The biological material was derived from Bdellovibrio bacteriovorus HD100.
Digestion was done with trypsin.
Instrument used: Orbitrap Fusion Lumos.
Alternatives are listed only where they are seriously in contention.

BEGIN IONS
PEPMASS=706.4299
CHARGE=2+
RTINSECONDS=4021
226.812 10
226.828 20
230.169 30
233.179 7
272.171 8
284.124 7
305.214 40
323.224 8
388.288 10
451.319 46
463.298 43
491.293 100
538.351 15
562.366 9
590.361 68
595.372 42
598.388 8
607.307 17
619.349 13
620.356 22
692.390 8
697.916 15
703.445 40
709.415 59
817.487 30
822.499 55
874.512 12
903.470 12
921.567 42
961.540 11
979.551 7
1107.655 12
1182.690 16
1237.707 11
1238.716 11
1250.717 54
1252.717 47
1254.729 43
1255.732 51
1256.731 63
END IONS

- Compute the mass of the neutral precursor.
  That works out to 1410.845 Da: (m/z − 1.00728) × 2.

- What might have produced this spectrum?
  (tmtpro)-WVLNGSK(tmtpro)
Assignment confidence: 0.99
Alternative assignments: none in contention

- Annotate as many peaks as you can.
  intact tag 305.214
y1 451.319
a1 463.298
b1 491.293
y2 538.351
a2 562.366
b2 590.361
y3 595.372
y4-NH3 692.390
prec-NH3^2 697.916
b3 703.445
y4 709.415
b4 817.487
y5 822.499
b5 874.512
y6 921.567
b6 961.540

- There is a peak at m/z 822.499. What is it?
  The ion y5 accounts for m/z 822.499: the last 5 residues (LNGSK), charge 1+.